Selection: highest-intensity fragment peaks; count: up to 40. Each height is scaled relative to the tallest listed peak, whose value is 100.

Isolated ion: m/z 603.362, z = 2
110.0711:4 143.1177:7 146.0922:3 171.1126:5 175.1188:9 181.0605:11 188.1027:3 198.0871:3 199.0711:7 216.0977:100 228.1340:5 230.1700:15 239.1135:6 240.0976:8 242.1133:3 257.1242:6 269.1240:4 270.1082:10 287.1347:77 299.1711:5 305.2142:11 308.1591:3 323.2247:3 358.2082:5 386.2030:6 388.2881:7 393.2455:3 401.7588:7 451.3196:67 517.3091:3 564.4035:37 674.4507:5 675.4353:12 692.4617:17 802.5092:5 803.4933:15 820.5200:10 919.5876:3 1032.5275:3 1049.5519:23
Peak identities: y1 451.32 | y2 564.40 | y3 692.46 | y4 820.52 | y5 919.59 | b2 216.10 | b3 287.13 | b4 386.20 | y3-H2O 674.45 | y3-NH3 675.44 | y4-H2O 802.51 | y4-NH3 803.49 | b2-H2O 198.09 | b2-NH3 199.07 | b3-H2O 269.12 | b3-NH3 270.11 | a2 188.10 | a4 358.21 | AV-CO internal 143.12 | AV internal 171.11 | VQ internal 228.13 | QQ internal 257.12 | QAV internal 299.17 | intact tag 305.21
Peptide call: SQAVQQLK[+304.2071] (confidence 0.99)
Bond coverage: 6 of 7
From protein: Lysine--tRNA ligase (Kars1, Q99MN1)
Protein positions: 79-86
Species: Mus musculus
Precursor neutral mass: 1204.709 Da
Order not fixed by the main ion series: S1-Q2

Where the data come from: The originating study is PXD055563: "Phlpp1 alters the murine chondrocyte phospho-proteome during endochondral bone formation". Sample: Mus musculus. Conditions of this sample: material: chondrocytes; extract: total protein (unenriched); fraction: 07. The peptides come from proteins digested with trypsin. Mass spectrometer: Orbitrap Fusion Lumos.